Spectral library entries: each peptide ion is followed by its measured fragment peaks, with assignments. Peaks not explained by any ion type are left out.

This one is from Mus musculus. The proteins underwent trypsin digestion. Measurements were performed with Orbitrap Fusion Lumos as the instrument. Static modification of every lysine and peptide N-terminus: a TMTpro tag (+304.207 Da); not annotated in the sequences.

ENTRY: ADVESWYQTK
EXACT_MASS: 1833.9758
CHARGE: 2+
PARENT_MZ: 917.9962
mz=305.214, int=40, ann=cleaved tag
mz=348.256, int=11, ann=a1
mz=376.252, int=30, ann=b1
mz=451.320, int=47, ann=y1
mz=491.278, int=100, ann=b2
mz=552.368, int=50, ann=y2
mz=590.347, int=27, ann=b3
mz=663.402, int=13, ann=y3-NH3
mz=680.427, int=37, ann=y3
mz=691.393, int=12, ann=a4
mz=719.390, int=60, ann=b4
mz=788.410, int=16, ann=b5-H2O
mz=806.421, int=44, ann=b5
mz=843.489, int=36, ann=y4
mz=964.506, int=29, ann=a6
mz=974.489, int=18, ann=b6-H2O
mz=992.501, int=24, ann=b6
mz=1029.568, int=15, ann=y5
mz=1116.600, int=19, ann=y6
mz=1155.565, int=25, ann=b7
mz=1245.646, int=11, ann=y7
mz=1283.619, int=21, ann=b8
$$$$
Probability: 99%

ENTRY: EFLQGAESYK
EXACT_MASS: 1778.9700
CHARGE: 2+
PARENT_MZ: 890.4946
mz=305.214, int=75, ann=cleaved tag
mz=406.261, int=17, ann=a1
mz=434.257, int=86, ann=b1
mz=451.319, int=100, ann=y1
mz=581.324, int=49, ann=b2
mz=614.385, int=19, ann=y2
mz=694.407, int=39, ann=b3
mz=701.413, int=37, ann=y3
mz=822.464, int=36, ann=b4
mz=950.523, int=19, ann=b6
mz=958.513, int=27, ann=y6
mz=1079.566, int=17, ann=b7
$$$$
Probability: 99%